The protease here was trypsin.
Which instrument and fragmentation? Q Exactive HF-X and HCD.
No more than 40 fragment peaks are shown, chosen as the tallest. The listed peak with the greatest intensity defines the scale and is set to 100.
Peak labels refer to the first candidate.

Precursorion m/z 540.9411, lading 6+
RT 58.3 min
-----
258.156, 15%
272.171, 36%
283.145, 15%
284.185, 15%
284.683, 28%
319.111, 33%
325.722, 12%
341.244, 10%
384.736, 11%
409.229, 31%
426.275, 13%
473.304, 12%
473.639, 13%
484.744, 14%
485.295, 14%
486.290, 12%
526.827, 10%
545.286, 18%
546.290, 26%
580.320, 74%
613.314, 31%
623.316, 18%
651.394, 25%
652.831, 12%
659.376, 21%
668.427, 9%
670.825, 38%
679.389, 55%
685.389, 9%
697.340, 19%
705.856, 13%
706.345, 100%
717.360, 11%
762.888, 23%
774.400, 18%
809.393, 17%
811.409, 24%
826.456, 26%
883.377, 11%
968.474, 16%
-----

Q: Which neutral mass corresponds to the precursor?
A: Multiplying (m/z − 1.00728) by 6 gives a neutral mass of 3239.603 Da.

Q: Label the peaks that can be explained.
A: 272.171 (y2+ +PR) | 409.229 (y3+ +H) | 546.290 (y4+ +H) | 659.376 (y5+ +I) | 774.400 (y6+ +D) | 968.474 (y8+ +GH) | 484.744 (y8++) | 613.314 (y11++ +GSL) | 670.825 (y12++ +N(deam)) | 706.345 (y13++ +A) | 762.888 (y14++ +I) | 811.409 (y15++ +P) | 258.156 (b2+ +RT) | 580.320 (b6+) | 679.389 (b7+ +V) | 826.456 (b8+ +F) | 697.340 (y13-H2O++) | 651.394 (a7+)

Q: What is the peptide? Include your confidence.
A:
1. RTPPAGVFYQGWSATPIAN(deam)GSLGHDIHHPR, firm

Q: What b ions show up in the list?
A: b2, b6, b7 and b8.